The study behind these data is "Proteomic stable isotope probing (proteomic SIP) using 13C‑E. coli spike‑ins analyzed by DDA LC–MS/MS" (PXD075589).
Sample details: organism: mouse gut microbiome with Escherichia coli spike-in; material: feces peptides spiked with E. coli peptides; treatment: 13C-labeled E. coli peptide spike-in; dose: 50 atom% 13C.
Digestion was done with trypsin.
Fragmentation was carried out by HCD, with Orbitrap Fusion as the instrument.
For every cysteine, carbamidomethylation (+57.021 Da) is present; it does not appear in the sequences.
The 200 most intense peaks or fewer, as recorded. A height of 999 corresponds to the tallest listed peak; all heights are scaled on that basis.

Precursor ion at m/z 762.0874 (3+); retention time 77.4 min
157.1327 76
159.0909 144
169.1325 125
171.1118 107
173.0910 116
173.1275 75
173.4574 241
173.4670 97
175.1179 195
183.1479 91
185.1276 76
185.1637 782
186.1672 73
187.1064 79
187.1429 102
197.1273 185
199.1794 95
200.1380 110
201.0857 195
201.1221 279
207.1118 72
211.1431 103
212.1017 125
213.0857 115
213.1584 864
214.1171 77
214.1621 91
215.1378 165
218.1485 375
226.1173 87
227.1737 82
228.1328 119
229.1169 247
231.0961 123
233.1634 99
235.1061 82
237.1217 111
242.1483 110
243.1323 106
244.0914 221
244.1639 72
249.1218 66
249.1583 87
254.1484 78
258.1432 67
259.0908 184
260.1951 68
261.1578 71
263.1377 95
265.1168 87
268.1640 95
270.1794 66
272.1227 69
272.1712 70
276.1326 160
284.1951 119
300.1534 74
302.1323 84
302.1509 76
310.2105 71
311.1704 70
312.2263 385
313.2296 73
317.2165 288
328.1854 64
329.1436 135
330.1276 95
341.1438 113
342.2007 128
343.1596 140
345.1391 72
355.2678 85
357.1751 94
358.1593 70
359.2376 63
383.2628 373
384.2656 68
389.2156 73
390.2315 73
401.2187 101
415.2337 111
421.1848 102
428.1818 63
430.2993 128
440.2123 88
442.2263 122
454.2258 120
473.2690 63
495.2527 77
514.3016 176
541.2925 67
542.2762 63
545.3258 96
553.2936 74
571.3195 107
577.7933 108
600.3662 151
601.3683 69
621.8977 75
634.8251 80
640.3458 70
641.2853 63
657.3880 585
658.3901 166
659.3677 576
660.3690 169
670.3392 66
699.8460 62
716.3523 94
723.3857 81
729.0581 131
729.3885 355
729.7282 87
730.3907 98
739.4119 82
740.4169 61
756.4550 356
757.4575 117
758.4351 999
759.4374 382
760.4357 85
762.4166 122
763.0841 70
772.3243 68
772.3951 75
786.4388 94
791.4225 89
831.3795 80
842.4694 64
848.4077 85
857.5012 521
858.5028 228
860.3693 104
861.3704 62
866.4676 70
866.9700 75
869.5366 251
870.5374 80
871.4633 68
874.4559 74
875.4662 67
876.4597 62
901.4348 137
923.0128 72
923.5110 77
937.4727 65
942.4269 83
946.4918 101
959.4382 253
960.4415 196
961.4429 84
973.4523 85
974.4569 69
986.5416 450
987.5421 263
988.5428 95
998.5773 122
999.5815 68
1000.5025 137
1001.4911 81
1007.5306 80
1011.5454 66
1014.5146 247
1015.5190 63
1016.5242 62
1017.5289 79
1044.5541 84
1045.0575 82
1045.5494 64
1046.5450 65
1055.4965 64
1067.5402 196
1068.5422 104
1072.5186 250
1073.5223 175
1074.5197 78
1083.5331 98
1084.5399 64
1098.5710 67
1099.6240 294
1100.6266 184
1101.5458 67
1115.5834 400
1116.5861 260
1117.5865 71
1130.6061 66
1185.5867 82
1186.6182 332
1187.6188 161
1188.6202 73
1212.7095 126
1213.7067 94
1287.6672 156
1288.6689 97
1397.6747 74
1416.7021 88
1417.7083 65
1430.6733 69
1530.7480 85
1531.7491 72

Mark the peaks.
169.1325  a2
187.1064  y3-NH3 2+
197.1273  b2
311.1704  b3
390.2315  y3
440.2123  b4
553.2936  b5
600.3662  y5
601.3683  y5 isotope
657.3880  y6
658.3901  y6 isotope
716.3523  b6
729.0581  y19 3+
756.4550  y7
757.4575  y7 isotope
831.3795  b7
866.4676  y15 2+
866.9700  y15 2+ isotope
869.5366  y8
870.5374  y8 isotope
923.0128  y16 2+
923.5110  y16 2+ isotope
959.4382  b8
960.4415  b8 isotope
961.4429  b8 2nd isotope
998.5773  y9
999.5815  y9 isotope
1044.5541  y18 2+
1045.0575  y18 2+ isotope
1055.4965  b9-NH3
1072.5186  b9
1073.5223  b9 isotope
1074.5197  b9 2nd isotope
1099.6240  y10
1100.6266  y10 isotope
1212.7095  y11
1213.7067  y11 isotope
1397.6747  b12-H2O

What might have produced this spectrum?
1) VPNELYDQILTELVGPIKDK - confident